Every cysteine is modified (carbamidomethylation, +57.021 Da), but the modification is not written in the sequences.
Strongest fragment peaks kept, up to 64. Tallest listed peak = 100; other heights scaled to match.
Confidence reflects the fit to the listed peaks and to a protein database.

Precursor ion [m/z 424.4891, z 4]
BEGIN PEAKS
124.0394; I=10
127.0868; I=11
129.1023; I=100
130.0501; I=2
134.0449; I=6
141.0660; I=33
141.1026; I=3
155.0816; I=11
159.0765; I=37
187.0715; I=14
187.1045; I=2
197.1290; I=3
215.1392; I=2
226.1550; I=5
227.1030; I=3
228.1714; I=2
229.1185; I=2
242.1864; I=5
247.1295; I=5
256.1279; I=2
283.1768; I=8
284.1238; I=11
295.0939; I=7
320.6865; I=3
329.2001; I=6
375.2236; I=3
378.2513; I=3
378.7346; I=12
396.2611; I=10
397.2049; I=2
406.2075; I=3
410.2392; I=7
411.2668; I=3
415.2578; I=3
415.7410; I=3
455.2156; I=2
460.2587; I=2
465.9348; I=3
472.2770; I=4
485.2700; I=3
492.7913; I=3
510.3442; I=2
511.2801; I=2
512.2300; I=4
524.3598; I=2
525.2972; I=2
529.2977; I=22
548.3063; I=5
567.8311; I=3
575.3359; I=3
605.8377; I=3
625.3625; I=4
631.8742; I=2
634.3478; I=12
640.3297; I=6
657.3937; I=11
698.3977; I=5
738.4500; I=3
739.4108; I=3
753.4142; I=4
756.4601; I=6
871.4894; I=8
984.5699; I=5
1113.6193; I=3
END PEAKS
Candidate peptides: {"GELKGPELDVKGPKLD": 0.99}
Modified residues: none
Theoretical neutral mass: 1693.9251 Da
Precursor mass error: +1.3 ppm
Share of listed intensity explained: 54%
Bond coverage: 14 of 15
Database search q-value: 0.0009
From protein: Neuroblast differentiation-associated protein AHNAK (AHNAK, Q09666)
Protein positions: 2339-2354
Species: Homo sapiens
Neutral mass: 1693.927 Da
Order not shown by the fragments: G1-E2
Assigned peaks:
ion	m/z
y1	134.0449
y2	247.1295
y3	375.2236
y4	472.2770
y5	529.2977
y6	657.3937
y6++	329.2001
y7	756.4601
y7++	378.7346
y8	871.4894
y9	984.5699
y9++	492.7913
y10	1113.6193
y11++	605.8377
y12++	634.3478
y13++	698.3977
y13+++	465.9348
b2	187.0715
b5	485.2700
y2-H2O	229.1185
y6-NH3++	320.6865
y7-H2O	738.4500
y10-H2O++	548.3063
b4-H2O	410.2392
a2	159.0765
internal GP-CO	127.0868
internal GP	155.0816
internal PK	226.1550
internal PE	227.1030
internal VK	228.1714
internal LK	242.1864
internal KGP	283.1768
internal GPE	284.1238
internal LKGP	396.2611
internal PELD	455.2156

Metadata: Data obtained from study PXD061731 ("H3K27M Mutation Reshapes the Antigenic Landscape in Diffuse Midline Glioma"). The sample was obtained from Homo sapiens. Conditions of this sample: strain: BT245; material: cells; genotype: H3K27M knockout (mutant H3F3A allele disrupted); health: diffuse midline glioma, H3K27-altered; treatment: untreated; medium: tumour stem medium; extract: HLA class I immunoprecipitation (W6/32). Protease: none. Recorded with HCD fragmentation (instrument: Orbitrap Exploris 480).